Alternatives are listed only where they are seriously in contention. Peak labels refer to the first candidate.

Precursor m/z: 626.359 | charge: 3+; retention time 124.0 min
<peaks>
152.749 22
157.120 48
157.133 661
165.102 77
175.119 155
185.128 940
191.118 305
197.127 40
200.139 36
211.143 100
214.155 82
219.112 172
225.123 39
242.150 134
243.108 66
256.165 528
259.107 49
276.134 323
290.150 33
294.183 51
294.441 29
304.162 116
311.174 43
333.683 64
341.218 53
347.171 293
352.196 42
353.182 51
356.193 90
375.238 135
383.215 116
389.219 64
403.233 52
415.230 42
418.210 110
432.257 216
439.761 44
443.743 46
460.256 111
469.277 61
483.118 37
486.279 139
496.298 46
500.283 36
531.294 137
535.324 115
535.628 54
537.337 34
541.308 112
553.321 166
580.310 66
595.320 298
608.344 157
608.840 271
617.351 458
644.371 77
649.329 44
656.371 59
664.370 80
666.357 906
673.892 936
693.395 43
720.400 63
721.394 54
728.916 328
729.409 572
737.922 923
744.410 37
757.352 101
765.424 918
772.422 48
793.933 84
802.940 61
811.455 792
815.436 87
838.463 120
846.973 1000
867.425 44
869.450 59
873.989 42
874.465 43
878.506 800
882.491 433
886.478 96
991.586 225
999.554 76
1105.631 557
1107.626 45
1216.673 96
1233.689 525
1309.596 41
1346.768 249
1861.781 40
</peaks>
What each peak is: y1 +R 175.119, y2 +E 304.162, y3 +K 432.257, y4 +Y 595.320, y5 +A 666.357, y5²⁺ 333.683, y6 +V 765.424, y6²⁺ 383.215, y7 +L 878.506, y7²⁺ 439.761, y8 +L 991.586, y8²⁺ 496.298, y9 +N 1105.631, y9²⁺ 553.321, y10 +Q 1233.689, y10²⁺ 617.351, y11 +I 1346.768, y11²⁺ 673.892, y12²⁺ +Q 737.922, y13²⁺ +F 811.455, y13³⁺ 541.308, y14²⁺ +A 846.973, y15²⁺ +A 882.491, b2 +LA 185.128, b3 +A 256.165, b4 +F 403.233, b5 +Q 531.294, b6 +I 644.371, b8 +QN 886.478, b9 +L 999.554, y3-NH3 415.230, y5-NH3 649.329, y10-NH3 1216.673, y10-H2O²⁺ 608.344, y10-NH3²⁺ 608.840, y12-H2O²⁺ 728.916, y12-NH3²⁺ 729.409, y13-NH3²⁺ 802.940, y14-NH3²⁺ 838.463, y15-NH3²⁺ 873.989, b8-NH3 869.450, a2 157.133, a4 375.238, int(AF-CO) 191.118, int(QI-CO) 214.155, int(AF) 219.112, int(QI) 242.150, int(QN) 243.108, int(FQ) 276.134, int(AAF) 290.150, int(NLL) 341.218, int(AFQ) 347.171, int(IQN) 356.193, int(FQI) 389.219, int(AAFQ) 418.210, int(AFQI) 460.256, int(IQNL) 469.277
Candidate: LAAFQIQNLLVAYKER
Confidence in the match: 99%
Other possibilities: nothing close
Modified residues: none | Chemical formula: C87H141N23O23 | Monoisotopic mass: 1876.0571 Da | Cleavages seen: 15 of 15 | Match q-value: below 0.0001 | Observed mass: 1876.055 Da

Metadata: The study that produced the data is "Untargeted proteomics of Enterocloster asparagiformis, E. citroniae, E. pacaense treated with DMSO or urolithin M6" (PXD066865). Cleavage enzyme: trypsin. The mass spectrometer used for acquisition was Orbitrap Fusion.